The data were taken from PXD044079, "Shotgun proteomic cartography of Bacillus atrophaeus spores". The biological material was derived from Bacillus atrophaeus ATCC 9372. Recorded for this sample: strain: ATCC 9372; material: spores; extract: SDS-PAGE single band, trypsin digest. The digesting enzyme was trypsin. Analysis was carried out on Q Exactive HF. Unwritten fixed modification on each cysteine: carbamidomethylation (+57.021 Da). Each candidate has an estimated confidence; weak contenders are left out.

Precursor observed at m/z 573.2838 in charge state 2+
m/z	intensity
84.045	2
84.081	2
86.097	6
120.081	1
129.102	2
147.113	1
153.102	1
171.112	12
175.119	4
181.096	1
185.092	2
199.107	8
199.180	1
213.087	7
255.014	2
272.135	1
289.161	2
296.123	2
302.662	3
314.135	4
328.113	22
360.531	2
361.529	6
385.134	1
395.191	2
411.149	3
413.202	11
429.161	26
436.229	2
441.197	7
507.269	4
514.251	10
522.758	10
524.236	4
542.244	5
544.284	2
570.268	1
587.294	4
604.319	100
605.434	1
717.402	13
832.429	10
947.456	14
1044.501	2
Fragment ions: y1 175.119, y2 289.161, y3 436.229, y4 507.269, y5 604.319, y5^2+ 302.662, y6 717.402, y7 832.429, y8 947.456, y9 1044.501, y9^2+ 522.758, b2 199.107, b3 314.135, b4 429.161, b5 542.244, y2-NH3 272.135, y5-NH3 587.294, b2-H2O 181.096, b3-H2O 296.123, b4-H2O 411.149, b5-H2O 524.236, a2 171.112, a5 514.251, PD-CO internal 185.092, PD internal 213.087, PDD internal 328.113, PDDI internal 441.197, imm. L/I 86.097, imm. F 120.081
Sequences that fit:
1. TPDDIPAFNR	firm
Modifications: none; Formula: C50H76N14O17; Theoretical neutral mass: 1144.5513 Da; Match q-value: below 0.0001; Protein match: YfkM (BATR1942_01500, A0ABM5LTU7); Protein positions: 155-164; Species: Bacillus atrophaeus; Neutral mass: 1144.553 Da; Order taken from the database: none